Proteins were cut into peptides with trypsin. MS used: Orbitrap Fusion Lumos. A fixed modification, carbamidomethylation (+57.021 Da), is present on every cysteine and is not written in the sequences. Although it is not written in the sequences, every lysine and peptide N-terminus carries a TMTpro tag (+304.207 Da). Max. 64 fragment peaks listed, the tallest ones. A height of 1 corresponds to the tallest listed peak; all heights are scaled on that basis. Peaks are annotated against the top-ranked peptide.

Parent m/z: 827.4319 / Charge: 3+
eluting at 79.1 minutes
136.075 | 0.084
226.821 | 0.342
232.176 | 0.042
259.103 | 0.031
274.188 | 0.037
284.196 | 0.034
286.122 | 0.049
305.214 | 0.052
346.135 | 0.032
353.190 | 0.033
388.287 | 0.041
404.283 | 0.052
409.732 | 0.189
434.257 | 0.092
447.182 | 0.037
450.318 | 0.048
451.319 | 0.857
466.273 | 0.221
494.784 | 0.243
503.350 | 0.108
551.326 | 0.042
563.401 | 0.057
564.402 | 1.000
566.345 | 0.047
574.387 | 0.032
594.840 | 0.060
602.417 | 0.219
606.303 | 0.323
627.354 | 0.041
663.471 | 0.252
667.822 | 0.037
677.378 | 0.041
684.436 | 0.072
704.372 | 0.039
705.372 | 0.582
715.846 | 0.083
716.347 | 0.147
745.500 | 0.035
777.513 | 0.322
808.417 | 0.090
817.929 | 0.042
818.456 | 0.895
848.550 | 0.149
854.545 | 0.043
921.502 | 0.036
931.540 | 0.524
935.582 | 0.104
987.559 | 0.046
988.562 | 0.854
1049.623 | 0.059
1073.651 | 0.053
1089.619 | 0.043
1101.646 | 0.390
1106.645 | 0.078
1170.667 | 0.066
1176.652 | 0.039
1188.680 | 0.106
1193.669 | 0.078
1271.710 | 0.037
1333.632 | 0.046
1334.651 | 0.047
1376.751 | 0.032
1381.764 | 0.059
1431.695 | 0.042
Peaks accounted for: 602.417 -> b3; 503.350 -> b2; 808.417 -> y6; 136.075 -> imm(Y); 715.846 -> y12 2+; 404.283 -> b1; 305.214 -> intact tag; 1333.632 -> y11; 274.188 -> y2
Candidates, best first:
- VVVPMGYPPNNEAYIEEVR (prob. 90%)
Mods: only the fixed ones; Molecular formula: C106[13C]7H175N25[15N]2O33S; Error: -0.1 ppm; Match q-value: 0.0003; Measured neutral mass: 2479.274 Da
Further peaks fit a co-eluting peptide: EGDVLLGISTSGNSANVIK/3 at m/z 828.14, with 451.319 -> y1; 564.402 -> y2; 606.303 -> b3; 663.471 -> y3; 705.372 -> b4; 777.513 -> y4; 818.456 -> b5; 848.550 -> y5; 931.540 -> b6; 935.582 -> y6; 988.562 -> b7; 1049.623 -> y7; 1101.646 -> b8; 1106.645 -> y8; 1188.680 -> b9; 1193.669 -> y9; 1376.751 -> b11; 1381.764 -> y11